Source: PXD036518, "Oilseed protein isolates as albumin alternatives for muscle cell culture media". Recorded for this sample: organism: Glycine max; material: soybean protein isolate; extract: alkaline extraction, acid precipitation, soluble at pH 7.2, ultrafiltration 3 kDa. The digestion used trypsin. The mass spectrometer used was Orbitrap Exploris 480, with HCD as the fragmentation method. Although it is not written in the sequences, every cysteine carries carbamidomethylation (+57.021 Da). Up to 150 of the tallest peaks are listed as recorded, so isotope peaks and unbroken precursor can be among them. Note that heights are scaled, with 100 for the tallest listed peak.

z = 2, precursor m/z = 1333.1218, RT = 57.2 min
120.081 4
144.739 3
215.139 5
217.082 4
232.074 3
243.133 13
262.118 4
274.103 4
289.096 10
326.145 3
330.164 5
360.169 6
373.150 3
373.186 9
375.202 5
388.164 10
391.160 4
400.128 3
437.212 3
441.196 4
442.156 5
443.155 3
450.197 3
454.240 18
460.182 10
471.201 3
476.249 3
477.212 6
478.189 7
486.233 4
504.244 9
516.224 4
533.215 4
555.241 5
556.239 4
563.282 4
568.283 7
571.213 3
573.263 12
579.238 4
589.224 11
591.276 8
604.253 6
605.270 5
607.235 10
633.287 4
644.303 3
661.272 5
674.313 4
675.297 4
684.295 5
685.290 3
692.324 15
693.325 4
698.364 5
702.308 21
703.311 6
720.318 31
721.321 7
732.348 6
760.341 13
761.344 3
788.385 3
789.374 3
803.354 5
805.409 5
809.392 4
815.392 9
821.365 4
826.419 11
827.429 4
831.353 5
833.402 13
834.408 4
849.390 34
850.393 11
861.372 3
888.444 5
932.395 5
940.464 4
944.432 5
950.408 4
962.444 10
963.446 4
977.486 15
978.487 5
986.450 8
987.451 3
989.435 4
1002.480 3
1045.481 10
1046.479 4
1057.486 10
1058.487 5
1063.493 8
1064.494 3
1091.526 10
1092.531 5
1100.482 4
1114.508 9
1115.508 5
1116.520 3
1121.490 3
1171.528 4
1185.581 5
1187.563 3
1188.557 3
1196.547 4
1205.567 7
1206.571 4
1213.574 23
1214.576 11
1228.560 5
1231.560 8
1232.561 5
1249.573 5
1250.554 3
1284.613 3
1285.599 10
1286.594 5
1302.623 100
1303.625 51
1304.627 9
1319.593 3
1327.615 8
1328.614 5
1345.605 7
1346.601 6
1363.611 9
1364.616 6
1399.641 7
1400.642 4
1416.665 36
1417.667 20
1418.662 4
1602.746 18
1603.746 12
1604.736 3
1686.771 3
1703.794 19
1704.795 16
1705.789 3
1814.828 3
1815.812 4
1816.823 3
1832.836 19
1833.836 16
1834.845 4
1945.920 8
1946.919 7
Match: IESEGGFIETWNPNNKPFQCAGVA 0.99
Modifications: only the fixed ones | Monoisotopic mass: 2664.2279 Da | Mass error: +0.4 ppm | Bond coverage: 15 of 23 | Observed mass: 2664.229 Da | Residues the ladder does not order: I1-E2, E4-G5, G6-F7, P17-F18, C20-A24
Annotated peaks:
120.08 immonium F
215.14 a2+
217.08 internal-ES
232.07 internal-CA
243.13 b2+
262.12 internal-GGF
274.10 internal-SEG
289.10 internal-QC
326.15 internal-NPN
330.16 b3+
373.19 internal-PFQ
375.20 internal-GGFI
388.16 internal-CAGV
391.16 internal-EGGF
441.20 b4-H2O+
454.24 internal-PNNK
477.21 y5+
516.22 b5+
533.22 internal-PFQC
555.24 b6-H2O+
604.25 internal-PFQCA
605.27 y6+
661.27 internal-PFQCAG
692.32 a7+
693.33 a7+ iso1
698.36 internal-PNNKPF
702.31 b7-H2O+
703.31 b7-H2O+ iso1
720.32 b7+
721.32 b7+ iso1
805.41 a8+
815.39 b8-H2O+
833.40 b8+
834.41 b8+ iso1
849.39 y8+
850.39 y8+ iso1
944.43 b9-H2O+
962.44 b9+
963.45 b9+ iso1
977.49 y9+
978.49 y9+ iso1
1045.48 b10-H2O+
1046.48 b10-H2O+ iso1
1063.49 b10+
1064.49 b10+ iso1
1091.53 y10+
1092.53 y10+ iso1
1205.57 y11+
1206.57 y11+ iso1
1231.56 b11-H2O+
1232.56 b11-H2O+ iso1
1249.57 b11+
1285.60 y12-NH3+
1286.59 y12-NH3+ iso1
1302.62 y12+
1303.63 y12+ iso1
1304.63 y12+ iso2
1345.61 b12-H2O+
1346.60 b12-H2O+ iso1
1363.61 b12+
1364.62 b12+ iso1
1399.64 y13-NH3+
1400.64 y13-NH3+ iso1
1416.67 y13+
1417.67 y13+ iso1
1418.66 y13+ iso2
1602.75 y14+
1603.75 y14+ iso1
1604.74 y14+ iso2
1686.77 y15-NH3+
1703.79 y15+
1704.80 y15+ iso1
1705.79 y15+ iso2
1814.83 y16-H2O+
1815.81 y16-NH3+
1816.82 y16-NH3+ iso1
1832.84 y16+
1833.84 y16+ iso1
1834.85 y16+ iso2
1945.92 y17+
1946.92 y17+ iso1